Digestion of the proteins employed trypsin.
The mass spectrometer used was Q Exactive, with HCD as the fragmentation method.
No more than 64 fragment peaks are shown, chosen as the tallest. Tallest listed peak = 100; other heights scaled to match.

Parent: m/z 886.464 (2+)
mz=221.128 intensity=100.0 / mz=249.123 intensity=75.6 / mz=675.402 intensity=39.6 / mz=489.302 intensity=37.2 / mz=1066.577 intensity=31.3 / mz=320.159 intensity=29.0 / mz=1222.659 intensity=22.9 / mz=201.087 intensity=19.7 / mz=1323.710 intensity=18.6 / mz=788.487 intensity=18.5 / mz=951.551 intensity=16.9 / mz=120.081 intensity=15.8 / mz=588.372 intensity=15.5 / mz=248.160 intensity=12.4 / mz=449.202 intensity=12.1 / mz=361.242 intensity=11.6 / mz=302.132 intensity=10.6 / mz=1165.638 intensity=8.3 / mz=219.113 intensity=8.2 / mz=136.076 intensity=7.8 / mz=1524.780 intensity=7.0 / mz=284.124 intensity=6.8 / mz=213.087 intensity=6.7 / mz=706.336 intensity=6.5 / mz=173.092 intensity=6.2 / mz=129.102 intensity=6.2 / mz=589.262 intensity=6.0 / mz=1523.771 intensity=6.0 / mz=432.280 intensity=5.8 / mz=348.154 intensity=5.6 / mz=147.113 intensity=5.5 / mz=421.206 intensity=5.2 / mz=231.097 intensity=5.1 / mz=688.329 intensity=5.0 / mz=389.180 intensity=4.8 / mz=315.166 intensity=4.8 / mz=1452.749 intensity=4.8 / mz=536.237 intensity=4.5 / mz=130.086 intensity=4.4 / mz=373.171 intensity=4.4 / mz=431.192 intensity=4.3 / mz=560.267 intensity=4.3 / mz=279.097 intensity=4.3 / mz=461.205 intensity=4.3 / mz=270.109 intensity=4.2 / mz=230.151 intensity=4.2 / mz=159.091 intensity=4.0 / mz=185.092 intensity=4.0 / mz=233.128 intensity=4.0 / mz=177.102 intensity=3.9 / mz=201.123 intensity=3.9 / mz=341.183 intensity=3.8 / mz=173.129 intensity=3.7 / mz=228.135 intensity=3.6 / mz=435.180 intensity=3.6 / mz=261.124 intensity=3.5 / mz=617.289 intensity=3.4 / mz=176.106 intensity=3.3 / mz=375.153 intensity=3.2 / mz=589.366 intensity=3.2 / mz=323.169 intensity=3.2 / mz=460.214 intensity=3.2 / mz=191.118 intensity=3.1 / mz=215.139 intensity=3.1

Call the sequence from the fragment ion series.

A neutral mass of 1770.913 Da follows from the precursor at m/z 886.464 with charge 2+.

y series read C-terminus first; origin at water plus a proton (19.018):
y1 147.113: +128.095 = K
y2 248.160: +101.047 = T
y3 361.242: +113.082 = L/I
y4 432.280: +71.038 = A
y5 489.302: +57.022 = G
y6 588.372: +99.070 = V
y7 675.402: +87.030 = S
y8 788.487: +113.085 = L/I
y9 951.551: +163.064 = Y
y10 1066.577: +115.026 = D
y11 1165.638: +99.061 = V
y12 1222.659: +57.021 = G
y13 1323.710: +101.051 = T
y14 1452.749: +129.039 = E
y15 1523.771: +71.022 = A
What is left from the last y ion to MH+: 248.15 = a stretch that the mass alone does not identify

b fragments, read from the N-terminus, starting with one proton (1.007):
b2 249.123: +248.116 = a gap (could be F + T, in either order)
b3 320.159: +71.036 = A
b4 449.202: +129.043 = E
b? 706.336: +257.134 = a gap (could be A + W, or E + K, or R + T, in either order)

The steps fix <gap 248.116>AETGVDYLSVGALTK, where a mass stands for residues that they leave open. Leu and Ile weigh the same, so both are written L.

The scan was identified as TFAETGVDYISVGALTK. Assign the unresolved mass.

The gap of 248.116 is TF, calculated 248.116.
Its calculated mass is 1770.904 Da, and the precursor gives 1770.913.

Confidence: 99%
Fragment annotation: 147.11 y1 +K, 248.16 y2 +T, 361.24 y3 +L, 432.28 y4 +A, 489.30 y5 +G, 588.37 y6 +V, 675.40 y7 +S, 788.49 y8 +I, 951.55 y9 +Y, 1066.58 y10 +D, 1165.64 y11 +V, 1222.66 y12 +G, 1323.71 y13 +T, 1452.75 y14 +E, 1523.77 y15 +A, 249.12 b2 +TF, 320.16 b3 +A, 449.20 b4 +E, 706.34 b7 +TGV, 129.10 y1-H2O, 130.09 y1-NH3, 230.15 y2-H2O, 431.19 b4-H2O, 589.26 b6-H2O, 688.33 b7-H2O, 221.13 a2, 421.21 a4, 173.09 AE-CO internal, 173.13 IS-CO internal, 191.12 FA-CO internal, 201.09 AE internal, 201.12 IS internal, 213.09 ET-H2O internal, 215.14 LT internal, 219.11 FA internal, 228.14 VGA internal, 231.10 ET internal, 279.10 DY internal, 284.12 AET-H2O internal, 302.13 AET internal, 315.17 SVGA internal, 348.15 FAE internal, 373.17 TGVD internal, 120.08 immonium F, 136.08 immonium Y, 1524.78 y15 isotope